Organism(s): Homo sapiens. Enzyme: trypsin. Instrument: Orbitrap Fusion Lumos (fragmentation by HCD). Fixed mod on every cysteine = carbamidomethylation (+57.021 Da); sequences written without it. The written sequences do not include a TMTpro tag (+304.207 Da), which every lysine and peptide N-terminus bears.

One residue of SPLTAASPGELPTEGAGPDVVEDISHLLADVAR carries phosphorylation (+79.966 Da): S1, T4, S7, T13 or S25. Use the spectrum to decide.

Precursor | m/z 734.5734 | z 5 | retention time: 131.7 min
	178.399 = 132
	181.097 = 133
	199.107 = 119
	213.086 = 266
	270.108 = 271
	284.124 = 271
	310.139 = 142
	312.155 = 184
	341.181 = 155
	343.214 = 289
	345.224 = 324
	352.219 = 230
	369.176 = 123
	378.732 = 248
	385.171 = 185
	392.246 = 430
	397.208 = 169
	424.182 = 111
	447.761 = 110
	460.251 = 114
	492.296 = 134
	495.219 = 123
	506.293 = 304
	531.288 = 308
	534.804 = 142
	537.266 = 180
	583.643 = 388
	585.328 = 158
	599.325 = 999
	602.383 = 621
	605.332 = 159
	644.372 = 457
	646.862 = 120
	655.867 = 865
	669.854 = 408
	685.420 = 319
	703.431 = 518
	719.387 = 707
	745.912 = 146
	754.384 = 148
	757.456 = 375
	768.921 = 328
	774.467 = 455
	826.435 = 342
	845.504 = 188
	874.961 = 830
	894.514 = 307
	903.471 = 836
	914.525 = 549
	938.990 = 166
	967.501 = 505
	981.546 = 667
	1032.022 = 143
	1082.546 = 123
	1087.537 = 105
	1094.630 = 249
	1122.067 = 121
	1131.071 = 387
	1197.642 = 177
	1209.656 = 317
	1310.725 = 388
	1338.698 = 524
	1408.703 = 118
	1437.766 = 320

Checked against b4 at 703.431, b5 at 774.467 and b6 at 845.504: S7 fits, no fit for T4. The ions b3 at 602.383, b4 at 703.431 and b5 at 774.467 fit S7 and not S1. It is S7, and not T13, that fits y22 3+ at 754.384, y21 2+ at 1082.546 and y22 2+ at 1131.071. The modification is placed on S7, which gives SPLTAAS[Phospho]PGELPTEGAGPDVVEDISHLLADVAR.

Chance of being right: 99%
Fragment assignments: internal PT-H2O (181.097); internal PT (199.107); internal PD (213.086); internal GPD (270.108); internal PGE (284.124); internal PDV (312.155); y3 (345.224); internal GPDV (369.176); internal PTEG (385.171); b1 (392.246); internal PGEL (397.208); y8 2+ (447.761); y4 (460.251); y5 (531.288); y16 3+ (583.643); b3 (602.383); y11 2+ (605.332); y6 (644.372); y12 2+ (669.854); b4-H2O (685.420); b4 (703.431); y13 2+ (719.387); y22 3+ (754.384); y7 (757.456); y14 2+ (768.921); b5 (774.467); y15 2+ (826.435); b6 (845.504); y16 2+ (874.961); y8 (894.514); y17 2+ (903.471); b7-H3PO4 (914.525); y18 2+ (938.990); y19 2+ (967.501); y9 (981.546); y20 2+ (1032.022); y21 2+ (1082.546); y10 (1094.630); y22-H2O 2+ (1122.067); y22 2+ (1131.071); b10-H3PO4 (1197.642); y11 (1209.656); b11-H3PO4 (1310.725); y12 (1338.698); b11 (1408.703); y13 (1437.766)